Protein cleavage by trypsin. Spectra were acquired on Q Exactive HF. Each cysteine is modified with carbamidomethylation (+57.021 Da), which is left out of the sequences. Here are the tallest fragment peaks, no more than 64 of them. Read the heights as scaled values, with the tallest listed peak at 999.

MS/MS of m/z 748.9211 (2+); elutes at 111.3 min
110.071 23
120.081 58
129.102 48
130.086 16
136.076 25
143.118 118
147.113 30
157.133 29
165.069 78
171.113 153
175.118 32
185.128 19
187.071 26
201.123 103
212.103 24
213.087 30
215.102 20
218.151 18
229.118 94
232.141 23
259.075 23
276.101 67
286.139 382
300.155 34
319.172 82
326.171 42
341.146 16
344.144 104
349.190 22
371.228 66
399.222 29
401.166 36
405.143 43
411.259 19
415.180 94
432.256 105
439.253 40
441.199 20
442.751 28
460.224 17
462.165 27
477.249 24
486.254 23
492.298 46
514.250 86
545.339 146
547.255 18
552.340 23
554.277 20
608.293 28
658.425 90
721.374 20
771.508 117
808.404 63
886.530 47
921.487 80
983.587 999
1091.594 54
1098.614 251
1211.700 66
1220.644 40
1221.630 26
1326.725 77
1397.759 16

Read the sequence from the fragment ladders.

The 2+ precursor at m/z 748.9211 corresponds to a neutral mass of 1495.828 Da.

y ladder from the C-terminus, baseline water + proton = 19.018:
y1 175.118: +156.100 = R
y2 232.141: +57.023 = G
y3 319.172: +87.031 = S
y4 432.256: +113.084 = L/I
y5 545.339: +113.083 = L/I
y6 658.425: +113.086 = L/I
y7 771.508: +113.083 = L/I
y8 886.530: +115.022 = D
y9 983.587: +97.057 = P
y10 1098.614: +115.027 = D
y11 1211.700: +113.086 = L/I
y12 1326.725: +115.025 = D
y13 1397.759: +71.034 = A
How far from the last y ion to MH+? 99.08 = V

b series (read from the N-terminus; start 1.007, a proton):
b2 171.113: +170.106 = maybe A + V, or G + L/I; order not shown
b3 286.139: +115.026 = D
b4 399.222: +113.083 = L/I
b5 514.250: +115.028 = D

The assignment is VADLDPDLIIISGR, and calculation gives its mass as 1495.825 Da. Caveat: nothing in these steps tells L from I.

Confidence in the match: secure, 99%
Assignments: y9 = 983.587; b3 = 286.139; y10 = 1098.614; b2 = 171.113; y5 = 545.339; a2 = 143.118; y7 = 771.508; y4 = 432.256; DLD internal = 344.144; IS internal = 201.123; ADLD internal = 415.180; DL internal = 229.118; y6 = 658.425; b5 = 514.250; y3 = 319.172; y12 = 1326.725; a4 = 371.228; y11 = 1211.700; y8 = 886.530; y9^2 = 492.298; LDP internal = 326.171; PDLI internal = 439.253; ADL internal = 300.155; y1 = 175.118; DP internal = 213.087; b4 = 399.222; AD internal = 187.071; PDLII internal = 552.340; a5 = 486.254; y2 = 232.141; DLDP internal = 441.199; y13 = 1397.759